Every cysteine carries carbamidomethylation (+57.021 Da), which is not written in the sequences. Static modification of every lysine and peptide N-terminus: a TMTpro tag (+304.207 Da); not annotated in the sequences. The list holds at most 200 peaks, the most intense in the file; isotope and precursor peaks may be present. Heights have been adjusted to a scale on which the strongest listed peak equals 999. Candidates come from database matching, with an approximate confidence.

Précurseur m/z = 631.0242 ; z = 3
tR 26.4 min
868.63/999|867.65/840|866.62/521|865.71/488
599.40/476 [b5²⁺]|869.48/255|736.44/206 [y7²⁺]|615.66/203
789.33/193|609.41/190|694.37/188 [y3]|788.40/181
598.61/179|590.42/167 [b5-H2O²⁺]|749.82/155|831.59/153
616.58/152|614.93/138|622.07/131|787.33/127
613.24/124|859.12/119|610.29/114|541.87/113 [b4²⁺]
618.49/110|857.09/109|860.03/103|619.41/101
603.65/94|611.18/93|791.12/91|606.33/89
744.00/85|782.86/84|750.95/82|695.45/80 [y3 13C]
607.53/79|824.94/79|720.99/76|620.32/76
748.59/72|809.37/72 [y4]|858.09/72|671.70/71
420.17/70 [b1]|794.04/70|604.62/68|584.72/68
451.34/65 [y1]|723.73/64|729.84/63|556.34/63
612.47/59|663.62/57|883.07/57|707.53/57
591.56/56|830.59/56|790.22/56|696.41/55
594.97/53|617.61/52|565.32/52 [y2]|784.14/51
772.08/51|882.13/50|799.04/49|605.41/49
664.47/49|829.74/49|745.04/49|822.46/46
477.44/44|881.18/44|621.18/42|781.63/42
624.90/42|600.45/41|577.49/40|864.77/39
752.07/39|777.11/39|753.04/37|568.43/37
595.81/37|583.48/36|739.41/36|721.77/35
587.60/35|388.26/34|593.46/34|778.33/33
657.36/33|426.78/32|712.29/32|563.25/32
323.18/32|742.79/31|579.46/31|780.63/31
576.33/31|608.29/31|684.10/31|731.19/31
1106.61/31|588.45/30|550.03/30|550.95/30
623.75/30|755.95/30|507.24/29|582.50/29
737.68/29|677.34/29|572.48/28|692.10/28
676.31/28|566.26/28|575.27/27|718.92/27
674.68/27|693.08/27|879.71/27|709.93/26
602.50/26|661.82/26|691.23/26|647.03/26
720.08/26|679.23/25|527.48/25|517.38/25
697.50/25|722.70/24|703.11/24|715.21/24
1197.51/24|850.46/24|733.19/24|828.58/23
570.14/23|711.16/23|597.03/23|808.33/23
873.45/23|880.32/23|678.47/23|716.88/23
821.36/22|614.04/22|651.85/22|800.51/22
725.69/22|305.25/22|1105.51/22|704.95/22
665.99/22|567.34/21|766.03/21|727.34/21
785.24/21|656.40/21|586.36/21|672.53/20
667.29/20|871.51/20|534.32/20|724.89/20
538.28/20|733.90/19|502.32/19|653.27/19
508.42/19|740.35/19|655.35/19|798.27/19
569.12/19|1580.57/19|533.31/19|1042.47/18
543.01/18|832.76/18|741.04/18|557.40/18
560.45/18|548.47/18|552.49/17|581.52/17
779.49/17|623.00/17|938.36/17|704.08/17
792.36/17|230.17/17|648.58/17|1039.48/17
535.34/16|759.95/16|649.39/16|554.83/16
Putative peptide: DKTEDENK
Confidence: high
PTMs: only the fixed ones
Precursor mass error: -0.4 ppm
Matched intensity: 11%
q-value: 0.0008
Source protein: Torsin-1A-interacting protein 2 (TOR1AIP2, Q8NFQ8)
Protein positions: 84-91

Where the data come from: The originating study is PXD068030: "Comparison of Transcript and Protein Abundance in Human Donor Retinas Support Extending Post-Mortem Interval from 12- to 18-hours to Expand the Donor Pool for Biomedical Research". Sample: Homo sapiens. Conditions of this sample: material: retina (macular punch inferior to fovea); mixed in multiplex: post-mortem interval 12 h and 18 h, 7 donors; fraction: high pH fraction 24% acetonitrile. Protein cleavage by trypsin. The mass spectrometer used was Orbitrap Eclipse, with CID as the fragmentation method. Expect fragment mass errors of up to 0.5 m/z.